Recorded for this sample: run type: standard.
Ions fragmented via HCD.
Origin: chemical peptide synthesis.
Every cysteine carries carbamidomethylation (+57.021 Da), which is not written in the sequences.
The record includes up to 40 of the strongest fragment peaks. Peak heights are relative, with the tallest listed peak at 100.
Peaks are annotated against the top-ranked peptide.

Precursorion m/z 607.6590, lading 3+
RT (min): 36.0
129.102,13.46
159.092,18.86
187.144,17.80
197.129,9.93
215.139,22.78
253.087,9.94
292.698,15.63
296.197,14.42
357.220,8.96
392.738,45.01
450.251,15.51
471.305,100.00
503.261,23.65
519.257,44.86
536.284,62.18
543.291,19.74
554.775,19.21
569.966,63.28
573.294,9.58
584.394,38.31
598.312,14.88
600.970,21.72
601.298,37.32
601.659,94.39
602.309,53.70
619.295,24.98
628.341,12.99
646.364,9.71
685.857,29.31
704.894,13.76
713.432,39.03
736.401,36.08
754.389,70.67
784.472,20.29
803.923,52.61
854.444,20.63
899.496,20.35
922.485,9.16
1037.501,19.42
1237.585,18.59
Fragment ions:
129.102 → y1-H2O
159.092 → imm. W
187.144 → a2
197.129 → b2-H2O
215.139 → b2
292.698 → y5++
296.197 → b3-H2O
357.220 → y6++
392.738 → y7++
450.251 → y8++
471.305 → y4
503.261 → y13+++
519.257 → b9++
536.284 → y14+++
543.291 → y9++
554.775 → b10++
569.966 → y15+++
584.394 → y5
601.659 → precursor-H2O+++
619.295 → b11++
628.341 → y11++
685.857 → y12++
713.432 → y6
736.401 → b7
754.389 → y13++
784.472 → y7
803.923 → y14++
854.444 → y15++
899.496 → y8
922.485 → b8
1037.501 → b9
1237.585 → b11
Proposed peptides:
  ITVHDGIWDAELPRAK - confident, 99%
Chemical formula: C82H129N23O24
Calculated monoisotopic mass: 1819.9581 Da
Precursor mass error: -1.6 ppm
Explained intensity: 86%
Cleavages seen: 11 of 15
Precursor neutral mass: 1819.955 Da